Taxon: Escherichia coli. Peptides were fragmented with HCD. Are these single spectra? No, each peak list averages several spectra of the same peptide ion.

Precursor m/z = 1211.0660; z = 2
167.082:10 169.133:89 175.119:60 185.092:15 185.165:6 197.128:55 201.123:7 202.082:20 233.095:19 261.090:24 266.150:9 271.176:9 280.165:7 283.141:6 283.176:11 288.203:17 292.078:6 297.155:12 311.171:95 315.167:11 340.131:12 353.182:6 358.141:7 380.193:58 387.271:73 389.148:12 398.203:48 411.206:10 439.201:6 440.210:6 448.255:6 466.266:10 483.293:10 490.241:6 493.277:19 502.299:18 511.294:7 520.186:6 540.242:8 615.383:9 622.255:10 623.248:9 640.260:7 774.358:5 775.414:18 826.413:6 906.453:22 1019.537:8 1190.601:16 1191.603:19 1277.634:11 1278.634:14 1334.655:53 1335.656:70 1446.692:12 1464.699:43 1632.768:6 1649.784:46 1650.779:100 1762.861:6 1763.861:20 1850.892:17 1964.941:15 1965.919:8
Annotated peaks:
175.119  y1
288.203  y2
387.271  y3
502.299  y4
615.383  y5
775.414  y6
906.453  y7
1019.537  y8
1191.603  y10
1278.634  y11
1335.656  y12
1464.699  y13
1650.779  y14
1763.861  y15
1850.892  y16
1964.941  y17
261.090  b2
358.141  b3
271.176  y2-NH3
1446.692  y13-H2O
1632.768  y14-H2O
340.131  b3-H2O
439.201  b4-H2O
640.260  b6-H2O
233.095  a2
169.133  internal PV-CO
197.128  internal PV
201.123  internal SI
202.082  internal NS
292.078  internal MC[Carbamidomethyl]
297.155  internal NSI-H2O
311.171  internal PVN
315.167  internal NSI
389.148  internal C[Carbamidomethyl]LD
398.203  internal PVNS
511.294  internal PVNSI
520.186  internal N[Deamidated]IMC[Carbamidomethyl]
1965.919  y17 iso1
Ranking:
  EMPVNSIWEGSGN[Deamidated]IMC[Carbamidomethyl]LDVLR, confident
Mods: deamidation on N13 and carbamidomethylation on C16
Share of listed intensity explained: 73%
From protein: Putative acyl-CoA dehydrogenase AidB (aidB, P33224)
Location: 417-437
Species: Escherichia coli